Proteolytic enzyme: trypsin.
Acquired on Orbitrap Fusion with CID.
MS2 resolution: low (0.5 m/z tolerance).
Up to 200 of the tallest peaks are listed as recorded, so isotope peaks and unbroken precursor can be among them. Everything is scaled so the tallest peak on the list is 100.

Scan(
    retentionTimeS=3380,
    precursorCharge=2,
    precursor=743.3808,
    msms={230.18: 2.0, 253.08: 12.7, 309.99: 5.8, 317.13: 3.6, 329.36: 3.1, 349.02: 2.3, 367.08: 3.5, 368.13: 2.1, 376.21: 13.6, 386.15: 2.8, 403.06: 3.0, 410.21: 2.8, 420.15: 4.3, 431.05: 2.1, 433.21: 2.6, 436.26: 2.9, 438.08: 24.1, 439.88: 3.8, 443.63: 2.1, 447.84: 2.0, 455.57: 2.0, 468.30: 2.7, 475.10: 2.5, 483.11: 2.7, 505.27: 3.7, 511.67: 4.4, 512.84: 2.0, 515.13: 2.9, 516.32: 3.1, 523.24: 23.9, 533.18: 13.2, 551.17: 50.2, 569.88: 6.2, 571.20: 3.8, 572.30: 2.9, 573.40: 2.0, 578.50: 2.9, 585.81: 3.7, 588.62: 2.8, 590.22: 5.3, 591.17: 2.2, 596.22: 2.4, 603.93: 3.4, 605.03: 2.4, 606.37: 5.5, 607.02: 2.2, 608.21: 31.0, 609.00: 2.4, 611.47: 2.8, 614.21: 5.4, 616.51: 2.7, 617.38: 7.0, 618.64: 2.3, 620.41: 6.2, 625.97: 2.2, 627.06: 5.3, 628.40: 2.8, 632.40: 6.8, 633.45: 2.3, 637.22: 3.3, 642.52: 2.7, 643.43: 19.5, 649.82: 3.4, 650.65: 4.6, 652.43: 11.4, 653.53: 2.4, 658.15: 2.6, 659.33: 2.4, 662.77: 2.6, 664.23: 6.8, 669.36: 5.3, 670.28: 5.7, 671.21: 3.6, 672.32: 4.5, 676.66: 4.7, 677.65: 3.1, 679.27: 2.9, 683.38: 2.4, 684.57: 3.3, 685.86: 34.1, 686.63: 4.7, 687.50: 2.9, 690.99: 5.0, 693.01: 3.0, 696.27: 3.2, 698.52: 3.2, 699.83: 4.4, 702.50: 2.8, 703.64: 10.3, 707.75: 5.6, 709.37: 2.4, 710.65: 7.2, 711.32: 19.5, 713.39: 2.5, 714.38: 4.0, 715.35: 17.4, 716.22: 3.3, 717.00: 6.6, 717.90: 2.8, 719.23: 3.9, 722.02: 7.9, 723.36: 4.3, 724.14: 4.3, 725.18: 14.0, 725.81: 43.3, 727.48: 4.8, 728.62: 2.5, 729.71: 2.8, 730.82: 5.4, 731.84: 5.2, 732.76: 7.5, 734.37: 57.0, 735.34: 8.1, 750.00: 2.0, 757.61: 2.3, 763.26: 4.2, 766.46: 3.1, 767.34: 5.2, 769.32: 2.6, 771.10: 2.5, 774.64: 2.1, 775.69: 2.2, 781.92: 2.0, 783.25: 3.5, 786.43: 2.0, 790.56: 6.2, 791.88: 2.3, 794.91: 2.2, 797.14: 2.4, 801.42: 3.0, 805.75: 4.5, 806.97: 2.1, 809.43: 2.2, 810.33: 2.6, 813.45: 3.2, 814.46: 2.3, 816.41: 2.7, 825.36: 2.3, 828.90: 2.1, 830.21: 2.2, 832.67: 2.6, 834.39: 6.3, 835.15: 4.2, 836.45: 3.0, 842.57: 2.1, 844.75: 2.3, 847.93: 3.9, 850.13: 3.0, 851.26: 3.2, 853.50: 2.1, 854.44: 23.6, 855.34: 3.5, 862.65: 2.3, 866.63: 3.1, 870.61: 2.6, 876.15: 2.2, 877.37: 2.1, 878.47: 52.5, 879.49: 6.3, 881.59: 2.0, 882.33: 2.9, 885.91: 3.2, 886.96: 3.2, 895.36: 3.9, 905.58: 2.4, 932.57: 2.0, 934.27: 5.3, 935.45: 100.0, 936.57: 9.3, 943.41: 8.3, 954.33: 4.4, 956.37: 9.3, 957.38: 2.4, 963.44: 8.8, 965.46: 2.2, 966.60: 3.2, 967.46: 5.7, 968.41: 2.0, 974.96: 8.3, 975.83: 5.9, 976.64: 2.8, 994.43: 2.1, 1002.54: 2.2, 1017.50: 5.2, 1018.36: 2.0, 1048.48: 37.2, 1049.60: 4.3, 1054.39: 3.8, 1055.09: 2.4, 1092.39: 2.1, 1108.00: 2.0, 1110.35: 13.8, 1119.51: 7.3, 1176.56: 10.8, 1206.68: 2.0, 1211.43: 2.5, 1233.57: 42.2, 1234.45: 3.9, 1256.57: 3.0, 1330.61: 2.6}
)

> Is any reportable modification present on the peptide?
Yes, this peptide carries a TMT 6/10/11-plex tag on K12.

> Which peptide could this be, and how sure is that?
DHGGALGPEEFK(tmt)
Match confidence: 99%
Not ruled out: -

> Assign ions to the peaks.
253.08: b2, 309.99: b3, 349.02: b4-H2O, 367.08: b4, 376.21: y1, 438.08: b5, 523.24: y2, 533.18: b6-H2O, 551.17: b6, 590.22: b7-H2O, 591.17: b7-H2O isotope, 608.21: b7, 652.43: y3, 653.53: y3 isotope, 685.86: y11^2+, 734.37: precursor-H2O^2+, 834.39: b9, 878.47: y5, 879.49: y5 isotope, 935.45: y6, 936.57: y6 isotope, 963.44: b10, 1048.48: y7, 1049.60: y7 isotope, 1092.39: b11-H2O, 1110.35: b11, 1119.51: y8, 1176.56: y9, 1233.57: y10, 1234.45: y10 isotope

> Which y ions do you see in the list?
y1, y2, y3, y5, y6, y7, y8, y9, y10 and y11.

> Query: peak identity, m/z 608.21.
Ion: b7. m/z: 608.21. Corresponds to the first 7 residues (DHGGALG), charge 1+.